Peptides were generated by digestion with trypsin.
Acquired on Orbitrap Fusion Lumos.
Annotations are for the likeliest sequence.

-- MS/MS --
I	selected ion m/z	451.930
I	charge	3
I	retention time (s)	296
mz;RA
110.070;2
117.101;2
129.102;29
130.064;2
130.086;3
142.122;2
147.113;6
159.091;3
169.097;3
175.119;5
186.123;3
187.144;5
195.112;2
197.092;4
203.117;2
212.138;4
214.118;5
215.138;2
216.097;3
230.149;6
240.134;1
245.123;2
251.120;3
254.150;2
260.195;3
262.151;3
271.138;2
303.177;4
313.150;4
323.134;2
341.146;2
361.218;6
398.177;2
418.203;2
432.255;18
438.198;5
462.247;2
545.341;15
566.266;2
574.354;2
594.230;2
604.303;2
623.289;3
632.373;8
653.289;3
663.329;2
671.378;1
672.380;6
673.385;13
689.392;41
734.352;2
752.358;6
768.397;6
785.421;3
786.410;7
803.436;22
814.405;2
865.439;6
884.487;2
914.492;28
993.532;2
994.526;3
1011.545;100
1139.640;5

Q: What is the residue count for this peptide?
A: It has 12 residues.

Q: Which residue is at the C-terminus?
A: It is lysine (K).

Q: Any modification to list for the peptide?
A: No, there is none to report.

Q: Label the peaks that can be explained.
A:
m/z 147.113: y1 +K
m/z 260.195: y2 +I
m/z 574.354: y5 +QSV
m/z 914.492: y8 +PQD
m/z 1011.545: y9 +P
m/z 1139.640: y10 +K
m/z 215.138: b2 +IT
m/z 129.102: y1-H2O
m/z 130.086: y1-NH3
m/z 993.532: y9-H2O
m/z 994.526: y9-NH3
m/z 187.144: a2
m/z 195.112: int PP
m/z 212.138: int TK-H2O
m/z 216.097: int QS
m/z 230.149: int TK
m/z 341.146: int PQD
m/z 438.198: int PPQD
m/z 653.289: int PPQDQS

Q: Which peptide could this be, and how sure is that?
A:
* ITKPPQDQSVIK (confident, 99%)

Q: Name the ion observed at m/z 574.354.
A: m/z 574.354 is due to y5, that is, the last 5 residues (QSVIK), charge 1+.